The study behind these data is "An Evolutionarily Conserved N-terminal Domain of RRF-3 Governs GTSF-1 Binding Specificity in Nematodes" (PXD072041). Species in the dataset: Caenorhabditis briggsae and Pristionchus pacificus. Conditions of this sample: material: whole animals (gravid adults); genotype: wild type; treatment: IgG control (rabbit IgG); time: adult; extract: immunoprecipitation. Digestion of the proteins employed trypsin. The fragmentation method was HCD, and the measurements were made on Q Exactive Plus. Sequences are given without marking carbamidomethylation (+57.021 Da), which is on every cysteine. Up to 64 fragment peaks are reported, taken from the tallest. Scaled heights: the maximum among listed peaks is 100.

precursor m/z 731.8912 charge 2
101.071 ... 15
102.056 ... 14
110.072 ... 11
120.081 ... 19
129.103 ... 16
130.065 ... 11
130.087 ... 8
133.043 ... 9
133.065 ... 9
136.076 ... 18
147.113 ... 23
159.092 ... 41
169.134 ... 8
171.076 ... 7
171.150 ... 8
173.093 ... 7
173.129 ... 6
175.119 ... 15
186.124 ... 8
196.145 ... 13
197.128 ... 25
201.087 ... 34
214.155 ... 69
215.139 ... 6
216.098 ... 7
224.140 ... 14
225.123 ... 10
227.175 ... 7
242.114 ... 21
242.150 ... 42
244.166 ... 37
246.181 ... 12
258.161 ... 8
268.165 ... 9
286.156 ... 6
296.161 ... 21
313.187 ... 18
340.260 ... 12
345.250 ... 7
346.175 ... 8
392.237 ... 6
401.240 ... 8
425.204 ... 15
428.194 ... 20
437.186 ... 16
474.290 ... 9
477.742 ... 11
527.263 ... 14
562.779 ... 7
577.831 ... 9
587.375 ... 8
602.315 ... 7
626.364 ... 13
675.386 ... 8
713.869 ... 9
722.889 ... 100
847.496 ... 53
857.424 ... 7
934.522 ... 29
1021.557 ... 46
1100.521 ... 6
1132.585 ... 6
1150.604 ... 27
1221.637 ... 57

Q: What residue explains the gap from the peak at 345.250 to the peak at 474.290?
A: A residue mass of 129.043, that of glutamate (E), matches the observed gap of 129.040.

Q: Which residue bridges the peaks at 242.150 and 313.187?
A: Here the gap is 71.037, a match for alanine (A) with its residue mass of 71.037.

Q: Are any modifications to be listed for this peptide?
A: No reportable modification.

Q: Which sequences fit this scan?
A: QLAESSPYLEVVK, probability 0.99

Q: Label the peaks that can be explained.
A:
101.071  a1
102.056  imm E
129.103  y1-18
130.087  y1-17
136.076  imm Y
147.113  y1
173.093  internal AE-28
201.087  internal AE
214.155  a2
224.140  b2-18
225.123  b2-17
242.150  b2
246.181  y2
296.161  b3-17
313.187  b3
345.250  y3
425.204  b4-17
474.290  y4
587.375  y5
602.315  y11-18^2
722.889  precursor-18^2
847.496  y7
934.522  y8
1021.557  y9
1100.521  b10-18
1132.585  y10-18
1150.604  y10
1221.637  y11

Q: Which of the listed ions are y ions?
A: y1, y2, y3, y4, y5, y7, y8, y9, y10 and y11.

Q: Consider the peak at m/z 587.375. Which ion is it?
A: m/z 587.375, ion y5, the last 5 residues (LEVVK), charge 1+.

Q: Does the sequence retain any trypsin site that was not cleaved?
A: No missed sites.